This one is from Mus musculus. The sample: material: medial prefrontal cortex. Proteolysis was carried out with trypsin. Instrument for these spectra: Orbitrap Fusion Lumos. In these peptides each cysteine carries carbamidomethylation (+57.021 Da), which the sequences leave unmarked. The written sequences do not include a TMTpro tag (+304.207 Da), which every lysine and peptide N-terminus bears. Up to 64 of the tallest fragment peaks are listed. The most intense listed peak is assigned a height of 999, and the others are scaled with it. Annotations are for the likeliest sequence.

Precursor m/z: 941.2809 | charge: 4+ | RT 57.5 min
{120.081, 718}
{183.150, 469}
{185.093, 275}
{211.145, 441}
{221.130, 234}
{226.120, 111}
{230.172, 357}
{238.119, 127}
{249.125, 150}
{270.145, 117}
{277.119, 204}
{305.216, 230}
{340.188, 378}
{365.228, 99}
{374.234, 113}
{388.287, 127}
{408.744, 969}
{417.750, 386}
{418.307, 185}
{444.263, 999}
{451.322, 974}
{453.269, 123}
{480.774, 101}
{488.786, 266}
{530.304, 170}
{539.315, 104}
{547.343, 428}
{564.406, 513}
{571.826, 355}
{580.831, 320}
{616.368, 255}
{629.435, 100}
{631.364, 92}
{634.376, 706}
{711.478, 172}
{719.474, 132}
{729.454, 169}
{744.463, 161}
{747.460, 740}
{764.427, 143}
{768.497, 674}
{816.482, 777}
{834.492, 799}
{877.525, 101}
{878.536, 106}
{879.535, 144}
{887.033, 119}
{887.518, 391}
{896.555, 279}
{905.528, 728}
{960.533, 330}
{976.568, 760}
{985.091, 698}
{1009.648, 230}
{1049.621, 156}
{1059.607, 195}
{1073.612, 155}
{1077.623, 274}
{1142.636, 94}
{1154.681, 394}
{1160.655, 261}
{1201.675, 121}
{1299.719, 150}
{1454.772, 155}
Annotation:
451.32,y1
834.49,b5
816.48,b5-H2O
976.57,b7
747.46,b4
905.53,b6
120.08,immonium F
634.38,b3
985.09,y12++
768.50,y4
564.41,y2
183.15,int PL-CO
211.15,int PL
547.34,b2
1154.68,y15++
887.52,b6-H2O
340.19,int EPL
960.53,int PVKDTD
896.56,y5
1077.62,b8
1160.66,b9-H2O
616.37,b3-H2O
221.13,int TF-CO
1009.65,y6
305.22,intact tag
277.12,int FE
1059.61,b8-H2O
711.48,y3
729.45,b4-H2O
744.46,int PVKD
1049.62,y13++
1454.77,b11
249.13,int TF
879.54,y5-NH3
887.03,y10++
629.44,int PVK
Potential peptides:
1) LESLSAATTFEPLEPVKDTDIQGFLK	0.99
Formula: C153[13C]21H280N32[15N]6O52 | Precursor mass error: -0.4 ppm | Explained intensity: 69% | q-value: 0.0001 | Source protein: Nuclear pore complex protein Nup93 (Nup93, Q8BJ71) | Stretches of unproven order: L1-E2, T9-E11, P12-L13, P15-V16, K17-D20